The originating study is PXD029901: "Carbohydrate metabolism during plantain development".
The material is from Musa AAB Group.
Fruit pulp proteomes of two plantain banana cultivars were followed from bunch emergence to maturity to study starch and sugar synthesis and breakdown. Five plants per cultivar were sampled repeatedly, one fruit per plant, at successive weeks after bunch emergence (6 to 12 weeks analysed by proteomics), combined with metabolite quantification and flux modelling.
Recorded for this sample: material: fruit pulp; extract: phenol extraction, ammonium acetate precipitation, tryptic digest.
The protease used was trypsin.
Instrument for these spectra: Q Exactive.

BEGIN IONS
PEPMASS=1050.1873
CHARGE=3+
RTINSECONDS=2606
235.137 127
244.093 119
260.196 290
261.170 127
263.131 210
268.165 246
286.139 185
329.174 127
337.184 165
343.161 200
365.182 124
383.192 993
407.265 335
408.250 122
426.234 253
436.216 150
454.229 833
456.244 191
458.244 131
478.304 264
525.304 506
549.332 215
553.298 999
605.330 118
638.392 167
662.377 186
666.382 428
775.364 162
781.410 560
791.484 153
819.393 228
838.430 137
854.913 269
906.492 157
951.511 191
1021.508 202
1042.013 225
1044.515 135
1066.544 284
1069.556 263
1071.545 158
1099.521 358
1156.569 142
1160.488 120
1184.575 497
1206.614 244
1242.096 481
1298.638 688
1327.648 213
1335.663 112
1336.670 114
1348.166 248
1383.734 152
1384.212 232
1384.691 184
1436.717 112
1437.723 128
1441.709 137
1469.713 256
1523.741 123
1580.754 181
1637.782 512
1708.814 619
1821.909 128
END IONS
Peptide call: PLGDAVLDGIDFNIAGGSTEHYDELAAFLK, near certain, 99%
Modified residues: none
Chemical formula: C142H214N34O47
Calculated mass: 3147.5401 Da
Error: +0.0 ppm
Explained intensity: 79%
Fragment annotation:
244.09 → int(GDA)
260.20 → y2+
268.17 → b3+
286.14 → int(LGD)
343.16 → int(GDAV)
365.18 → b4-H2O+
383.19 → b4+
407.27 → y3+
426.23 → a5+
436.22 → b5-H2O+
454.23 → b5+
478.30 → y4+
525.30 → a6+
553.30 → b6+
666.38 → b7+
781.41 → b8+
819.39 → y15++
838.43 → b9+
854.91 → y16++
906.49 → y8+
951.51 → b10+
1042.01 → y19++
1044.52 → p-NH3+++
1066.54 → b11+
1069.56 → y9+
1099.52 → y20++
1184.58 → y22++
1206.61 → y10+
1242.10 → y23++
1298.64 → y24++
1327.65 → b13+
1335.66 → y11+
1336.67 → y11+ M+1
1348.17 → y25++
1436.72 → y12+
1437.72 → y12+ M+1
1469.71 → y28++
1523.74 → y13+
1580.75 → y14+
1637.78 → y15+
1708.81 → y16+
1821.91 → y17+